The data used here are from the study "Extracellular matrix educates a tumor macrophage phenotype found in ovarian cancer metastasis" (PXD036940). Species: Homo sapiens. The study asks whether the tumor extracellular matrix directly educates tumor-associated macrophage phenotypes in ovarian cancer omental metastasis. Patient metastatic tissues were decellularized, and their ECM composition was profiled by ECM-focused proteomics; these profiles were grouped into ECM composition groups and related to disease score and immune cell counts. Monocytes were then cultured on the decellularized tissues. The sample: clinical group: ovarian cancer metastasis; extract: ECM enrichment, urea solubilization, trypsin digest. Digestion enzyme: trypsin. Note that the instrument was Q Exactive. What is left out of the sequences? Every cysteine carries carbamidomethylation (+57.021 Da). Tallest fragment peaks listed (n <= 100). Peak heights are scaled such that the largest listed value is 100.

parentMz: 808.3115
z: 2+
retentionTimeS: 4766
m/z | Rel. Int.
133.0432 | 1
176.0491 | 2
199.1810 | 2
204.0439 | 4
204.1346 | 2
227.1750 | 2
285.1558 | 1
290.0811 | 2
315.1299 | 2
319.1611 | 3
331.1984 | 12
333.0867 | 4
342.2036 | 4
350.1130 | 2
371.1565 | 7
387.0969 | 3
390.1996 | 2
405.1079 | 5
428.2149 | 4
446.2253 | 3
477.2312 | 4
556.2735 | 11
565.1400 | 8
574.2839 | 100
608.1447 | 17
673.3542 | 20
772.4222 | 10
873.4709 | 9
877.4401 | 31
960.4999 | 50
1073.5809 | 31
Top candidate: (+43.01)-CECDMGFVPSADGK (very likely, 90%)
Modified residues: carbamylation on the N-terminus
Calculated mass: 1614.6113 Da
Precursor error: -1.7 ppm
Matched intensity: 61%
Source protein: Fibrillin-1 (FBN1, P35555)
Order taken from the database: C3-D4, G6-F7, G13-K14
Interpreted peaks: 133.0432 [immonium C(cam)], 176.0491 [a_1], 204.0439 [b_1], 204.1346 [y_2], 290.0811 [int. EC], 319.1611 [y_3], 333.0867 [b_2], 371.1565 [int. PSAD], 387.0969 [int. ECD-H2O], 390.1996 [y_4], 405.1079 [int. ECD], 477.2312 [y_5], 556.2735 [y_6-H2O], 574.2839 [y_6], 608.1447 [b_4], 673.3542 [y_7], 877.4401 [y_9]